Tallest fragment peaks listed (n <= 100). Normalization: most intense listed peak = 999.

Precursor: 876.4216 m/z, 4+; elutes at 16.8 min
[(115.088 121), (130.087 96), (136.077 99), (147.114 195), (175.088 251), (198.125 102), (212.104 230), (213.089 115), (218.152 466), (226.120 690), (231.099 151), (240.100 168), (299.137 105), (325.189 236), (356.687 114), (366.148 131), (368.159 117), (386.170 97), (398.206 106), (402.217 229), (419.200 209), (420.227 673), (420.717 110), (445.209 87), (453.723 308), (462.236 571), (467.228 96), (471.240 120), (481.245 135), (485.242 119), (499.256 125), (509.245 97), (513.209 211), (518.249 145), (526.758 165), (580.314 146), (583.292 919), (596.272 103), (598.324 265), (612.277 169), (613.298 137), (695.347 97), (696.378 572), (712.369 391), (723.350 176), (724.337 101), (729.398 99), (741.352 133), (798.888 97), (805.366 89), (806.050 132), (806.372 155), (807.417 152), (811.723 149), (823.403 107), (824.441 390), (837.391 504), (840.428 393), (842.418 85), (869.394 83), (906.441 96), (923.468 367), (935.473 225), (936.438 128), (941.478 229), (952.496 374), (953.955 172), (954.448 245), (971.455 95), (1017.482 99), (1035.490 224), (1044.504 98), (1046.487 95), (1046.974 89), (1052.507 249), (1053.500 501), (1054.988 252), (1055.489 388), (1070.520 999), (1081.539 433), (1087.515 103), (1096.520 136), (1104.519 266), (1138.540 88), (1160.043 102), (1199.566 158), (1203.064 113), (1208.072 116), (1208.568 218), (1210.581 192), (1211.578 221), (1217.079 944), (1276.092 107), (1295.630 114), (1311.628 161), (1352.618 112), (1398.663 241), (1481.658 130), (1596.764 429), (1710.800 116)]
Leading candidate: PVNSSLNQTEPQVSSSHNPTSTEEQQLYW(ox)AK (confidence 0.45); alternatively VPNSSLNQTEPQVSSSHNPTSTEEQQLYW(ox)AK (confidence 0.30); alternatively anything else (confidence 0.25)
These differ by one swap of neighbours.
Identified fragments for the first candidate: y1 at 147.114, y2 at 218.152, y3 at 420.227, y4 at 583.292, y5 at 696.378, y6 at 824.441, y7 at 952.496, y8 at 1081.539, y9 at 1210.581, y10 at 1311.628, y11 at 1398.663, y13 at 1596.764, y13^2 at 798.888, y14 at 1710.800, y18^2 at 1054.988, y19^2 at 1104.519, y21^2 at 1217.079, y21^3 at 811.723, b4 at 398.206, b5 at 485.242, b6 at 598.324, b7 at 712.369, b8 at 840.428, b9 at 941.478, b10 at 1070.520, b12 at 1295.630, b18^2 at 953.955, b21^2 at 1096.520, b23^2 at 1211.578, b24^2 at 1276.092, y1-NH3 at 130.087, y3-H2O at 402.217, y6-NH3 at 807.417, y7-NH3 at 935.473, y12-H2O^2 at 741.352, y20-NH3^2 at 1160.043, y21-H2O^2 at 1208.072, y21-NH3^2 at 1208.568, b5-H2O at 467.228, b6-H2O at 580.314, b7-NH3 at 695.347, b8-NH3 at 823.403, b9-H2O at 923.468, b10-H2O at 1052.507, b10-NH3 at 1053.500, b21-H2O^2 at 1087.515, b22-NH3^2 at 1138.540, b23-NH3^2 at 1203.064, internal-PQ-CO at 198.125, internal-NP at 212.104, internal-TE-H2O at 213.089, internal-PQ at 226.120, internal-TE at 231.099, internal-PQV at 325.189, internal-YW(ox) at 366.148, internal-EQQ-H2O at 368.159, internal-EQQ at 386.170, internal-EQQL at 499.256, Y immonium at 136.077, b18^2 M+1 at 954.448, y18^2 M+1 at 1055.489

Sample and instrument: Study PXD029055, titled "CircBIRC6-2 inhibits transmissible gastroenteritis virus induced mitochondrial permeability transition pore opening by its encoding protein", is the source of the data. The sample was obtained from Sus scrofa domesticus. IPEC-J2 cells transfected with Flag-BIRC6-236aa for 48 h, then infected with TGEV at 1 MOI for 12 h. Lysates immunoprecipitated with anti-Flag or IgG on protein A/G agarose, run on SDS-PAGE, trypsin digested, nanoLC-MS/MS on Orbitrap (DDA). Sample conditions: strain: IPEC-J2; material: cells; genotype: overexpression of Flag-BIRC6-236aa; treatment: TGEV infection; dose: 1 MOI; time: 12 h after infection. Peptides were produced with trypsin as the protease. Data were collected with HCD fragmentation on Orbitrap Fusion Lumos.